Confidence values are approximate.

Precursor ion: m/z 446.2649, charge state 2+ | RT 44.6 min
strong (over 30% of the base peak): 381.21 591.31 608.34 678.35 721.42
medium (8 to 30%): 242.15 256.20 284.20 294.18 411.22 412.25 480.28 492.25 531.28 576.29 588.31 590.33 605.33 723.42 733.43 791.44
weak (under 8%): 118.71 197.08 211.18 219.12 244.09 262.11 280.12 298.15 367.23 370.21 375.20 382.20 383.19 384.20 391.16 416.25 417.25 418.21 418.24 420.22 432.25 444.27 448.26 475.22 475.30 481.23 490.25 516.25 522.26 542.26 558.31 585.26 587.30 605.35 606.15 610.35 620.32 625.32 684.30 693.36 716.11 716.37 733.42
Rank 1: [Carbamidomethyl]-ILQVSFK
Confidence: 85%
Modifications: carbamidomethylation on the N-terminus | Formula: C42H70N10O11 | Intensity explained: 40% | Bonds covered: 5 of 6 | Source protein: ELAV-like protein 1 (ELAVL1, Q15717) | Precursor neutral mass: 890.515 Da | Residues whose order the peaks leave open: F6-K7
Fragment annotation: a2 at 256.20 | b2 at 284.20 | y2 at 294.18 | y3 at 381.21 | b3 at 412.25 | y4 at 480.28 | y5-H2O at 590.33 | y5-NH3 at 591.31 | y5 at 608.34 | y6 at 721.42

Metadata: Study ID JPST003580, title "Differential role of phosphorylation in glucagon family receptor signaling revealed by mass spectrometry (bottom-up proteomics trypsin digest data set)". Sample: Homo sapiens. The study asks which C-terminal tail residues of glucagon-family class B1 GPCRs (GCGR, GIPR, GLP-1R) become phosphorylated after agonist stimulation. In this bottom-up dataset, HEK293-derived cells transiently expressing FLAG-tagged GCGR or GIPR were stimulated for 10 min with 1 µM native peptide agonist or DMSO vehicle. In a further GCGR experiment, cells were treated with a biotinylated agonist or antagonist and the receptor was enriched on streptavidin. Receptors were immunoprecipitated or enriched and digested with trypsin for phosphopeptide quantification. The proteins underwent trypsin digestion.